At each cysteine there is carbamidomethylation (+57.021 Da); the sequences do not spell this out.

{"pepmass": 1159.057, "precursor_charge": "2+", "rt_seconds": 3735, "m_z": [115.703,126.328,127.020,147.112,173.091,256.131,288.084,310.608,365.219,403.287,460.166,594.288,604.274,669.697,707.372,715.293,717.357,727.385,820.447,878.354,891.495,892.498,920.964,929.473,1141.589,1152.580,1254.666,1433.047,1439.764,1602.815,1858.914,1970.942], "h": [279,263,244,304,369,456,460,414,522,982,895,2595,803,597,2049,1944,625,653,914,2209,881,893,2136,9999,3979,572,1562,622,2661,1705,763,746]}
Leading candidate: ATDGDPGTYGQISYAIINDFAK - near certain
Intensity explained: 85%; Cleavages seen: 12 of 21; Protein: Protocadherin Fat 3 (FAT3, Q8TDW7); Position in protein: 2520-2541; Protein's organism: Homo sapiens; Stretches of unproven order: A1-T2, D3-D5, P6-T8, G10-Q11, S13-Y14, N18-D19, F20-A21
Peak annotations:
* 929.473 = y17(2+)
* 1141.589 = y10
* 1439.764 = y13
* 594.288 = y5
* 878.354 = b9
* 920.964 = y17-NH3(2+)
* 707.372 = y6
* 715.293 = b8
* 1602.815 = y14
* 1254.666 = y11
* 820.447 = y7
* 460.166 = b5
* 892.498 = y8 isotope
* 891.495 = y8
* 604.274 = int. PGTYGQ
* 365.219 = y3
* 288.084 = int. DGD
* 256.131 = int. PGT
* 173.091 = b2
* 147.112 = y1

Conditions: organism=Homo sapiens. Protein digestion was performed with trypsin. Fragmentation was done with HCD.